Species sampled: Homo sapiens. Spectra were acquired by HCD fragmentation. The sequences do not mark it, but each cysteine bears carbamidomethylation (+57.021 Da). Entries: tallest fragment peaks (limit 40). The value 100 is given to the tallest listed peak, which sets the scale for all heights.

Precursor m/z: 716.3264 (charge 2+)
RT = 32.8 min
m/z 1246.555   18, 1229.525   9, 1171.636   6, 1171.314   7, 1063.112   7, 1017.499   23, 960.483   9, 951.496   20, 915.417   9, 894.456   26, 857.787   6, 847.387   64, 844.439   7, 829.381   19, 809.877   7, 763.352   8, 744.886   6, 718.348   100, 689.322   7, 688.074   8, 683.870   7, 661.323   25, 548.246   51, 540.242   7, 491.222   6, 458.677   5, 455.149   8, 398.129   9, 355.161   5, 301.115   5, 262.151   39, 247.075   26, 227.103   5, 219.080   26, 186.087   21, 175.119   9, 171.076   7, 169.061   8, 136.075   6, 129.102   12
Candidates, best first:
1) GQDNGLEGLGNDSR (99%)
Molecular formula: C55H90N20O25
Mass error: -0.2 ppm
Protein match: U1 small nuclear ribonucleoprotein 70 kDa (SNRNP70, P08621)
Location: 398-411
Taxon: Homo sapiens
Measured neutral mass: 1430.638 Da
Order not shown by the fragments: G1-Q2, N11-D12
Peak labels: b2-NH3 = 169.061 | y1 = 175.119 | b2 = 186.087 | y2 = 262.151 | b3 = 301.115 | b4-NH3 = 398.129 | b5-NH3 = 455.149 | y4 = 491.222 | y5 = 548.246 | y6 = 661.323 | y7 = 718.348 | y8-H2O = 829.381 | y8 = 847.387 | y9 = 960.483 | y10 = 1017.499 | y12-NH3 = 1229.525 | y12 = 1246.555